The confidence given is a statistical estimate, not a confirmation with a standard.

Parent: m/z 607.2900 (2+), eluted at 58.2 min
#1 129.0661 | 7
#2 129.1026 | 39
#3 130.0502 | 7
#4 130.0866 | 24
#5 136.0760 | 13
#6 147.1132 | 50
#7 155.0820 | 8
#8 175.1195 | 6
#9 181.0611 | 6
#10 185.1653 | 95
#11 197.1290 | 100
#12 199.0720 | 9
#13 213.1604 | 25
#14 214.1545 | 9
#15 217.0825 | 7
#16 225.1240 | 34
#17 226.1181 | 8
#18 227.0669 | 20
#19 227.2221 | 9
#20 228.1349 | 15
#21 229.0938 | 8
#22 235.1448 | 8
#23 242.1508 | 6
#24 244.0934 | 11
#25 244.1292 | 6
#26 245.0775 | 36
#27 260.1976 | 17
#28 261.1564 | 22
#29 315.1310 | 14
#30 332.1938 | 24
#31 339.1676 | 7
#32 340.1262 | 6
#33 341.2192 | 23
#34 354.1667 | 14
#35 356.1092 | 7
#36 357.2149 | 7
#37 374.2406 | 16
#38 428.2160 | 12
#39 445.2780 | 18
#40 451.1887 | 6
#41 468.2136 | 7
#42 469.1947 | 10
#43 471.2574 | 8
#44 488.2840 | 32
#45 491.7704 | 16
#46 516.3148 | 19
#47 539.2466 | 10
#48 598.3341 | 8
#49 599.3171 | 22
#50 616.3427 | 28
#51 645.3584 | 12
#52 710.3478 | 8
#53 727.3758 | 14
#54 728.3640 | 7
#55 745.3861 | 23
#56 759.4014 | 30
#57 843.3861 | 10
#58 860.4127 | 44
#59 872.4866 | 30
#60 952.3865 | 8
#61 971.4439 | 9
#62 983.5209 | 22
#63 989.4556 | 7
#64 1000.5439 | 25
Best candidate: (pyro)-QLEDEQNNLK
Confidence in the match: very strong
PTMs: cyclisation to pyroglutamate on the N-terminus
Molecular formula: C50H80N14O21
Monoisotopic mass: 1212.5622 Da
Backbone bonds with an ion: 8 of 9
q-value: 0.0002
Source protein: Myosin-9a isoform X1 (myh9a, A0A8M2BD16)
Location: 1337-1346
Observed mass: 1212.565 Da
Fragment assignments:
- 129.1026: y1-H2O
- 130.0866: y1-NH3
- 147.1132: y1
- 197.1290: a2
- 217.0825: ED-CO internal
- 225.1240: b2
- 227.0669: ED-H2O internal
- 228.1349: NL internal
- 229.0938: NN internal
- 245.0775: ED internal
- 260.1976: y2
- 354.1667: b3
- 357.2149: y3-NH3
- 374.2406: y3
- 469.1947: b4
- 471.2574: y4-NH3
- 488.2840: y4
- 599.3171: y5-NH3
- 616.3427: y5
- 727.3758: y6-H2O
- 728.3640: y6-NH3
- 745.3861: y6
- 843.3861: y7-NH3
- 860.4127: y7
- 971.4439: y8-H2O
- 989.4556: y8
Another precursor seems to contribute: LVQLNEALANK (2+, m/z 606.85): b2 213.1604, y2 261.1564, y3 332.1938, b3 341.2192, y4 445.2780, y5 516.3148, y6 645.3584, y7 759.4014, y8 872.4866, y9 1000.5439

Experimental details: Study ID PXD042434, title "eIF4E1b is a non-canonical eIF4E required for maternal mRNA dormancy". The sample is from Danio rerio. The protease here was trypsin. Fragmented by HCD.